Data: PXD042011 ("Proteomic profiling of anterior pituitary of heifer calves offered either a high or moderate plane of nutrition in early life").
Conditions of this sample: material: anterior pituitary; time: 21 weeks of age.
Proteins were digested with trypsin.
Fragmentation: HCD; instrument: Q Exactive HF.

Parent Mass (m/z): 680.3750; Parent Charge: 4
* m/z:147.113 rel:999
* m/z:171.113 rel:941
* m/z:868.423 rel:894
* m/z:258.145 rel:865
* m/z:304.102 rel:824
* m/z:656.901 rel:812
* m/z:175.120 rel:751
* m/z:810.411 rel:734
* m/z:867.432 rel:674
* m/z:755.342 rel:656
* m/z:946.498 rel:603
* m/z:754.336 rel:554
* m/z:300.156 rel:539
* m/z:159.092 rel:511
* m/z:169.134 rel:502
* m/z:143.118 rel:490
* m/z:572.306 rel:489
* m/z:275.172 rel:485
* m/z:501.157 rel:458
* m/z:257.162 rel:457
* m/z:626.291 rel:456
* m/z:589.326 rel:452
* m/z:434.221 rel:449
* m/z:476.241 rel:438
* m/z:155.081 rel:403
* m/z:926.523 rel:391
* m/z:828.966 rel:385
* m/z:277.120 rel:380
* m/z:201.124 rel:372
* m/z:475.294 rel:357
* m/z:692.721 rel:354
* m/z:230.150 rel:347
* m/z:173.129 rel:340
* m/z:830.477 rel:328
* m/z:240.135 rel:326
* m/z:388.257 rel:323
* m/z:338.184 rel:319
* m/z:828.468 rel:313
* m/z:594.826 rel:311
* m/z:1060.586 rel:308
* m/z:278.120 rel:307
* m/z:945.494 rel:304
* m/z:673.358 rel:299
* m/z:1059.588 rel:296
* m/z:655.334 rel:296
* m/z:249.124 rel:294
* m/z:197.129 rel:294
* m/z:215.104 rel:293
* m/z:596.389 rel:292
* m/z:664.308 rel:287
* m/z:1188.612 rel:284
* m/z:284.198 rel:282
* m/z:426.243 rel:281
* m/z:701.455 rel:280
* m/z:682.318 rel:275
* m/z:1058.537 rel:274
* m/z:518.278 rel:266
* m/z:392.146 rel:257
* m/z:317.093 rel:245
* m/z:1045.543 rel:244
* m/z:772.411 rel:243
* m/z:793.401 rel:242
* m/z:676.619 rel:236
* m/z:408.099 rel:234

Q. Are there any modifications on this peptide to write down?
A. Nope.

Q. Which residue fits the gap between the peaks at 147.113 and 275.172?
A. It works out to 128.059, which fits glutamine (Q) (residue mass 128.059).

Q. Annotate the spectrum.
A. 147.113 = y1, 275.172 = y2, 388.257 = y3, 475.294 = y4, 701.455 = y6, 656.901 = y11++, 828.468 = y14++, 926.523 = y16++, 230.150 = b2, 572.306 = b5, 673.358 = b6, 810.411 = b7, 867.432 = b8, 434.221 = b8++, 257.162 = y2-H2O, 258.145 = y2-NH3, 655.334 = b6-H2O, 1045.543 = b10-H2O, 828.966 = y14++ M+1

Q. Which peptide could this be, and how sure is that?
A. KTNVETHGPVVEDNRLVELISLQK (99%)

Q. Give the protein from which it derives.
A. von Willebrand factor A domain-containing protein 5A (VWA5A, F1N0E6), residues 665 to 688.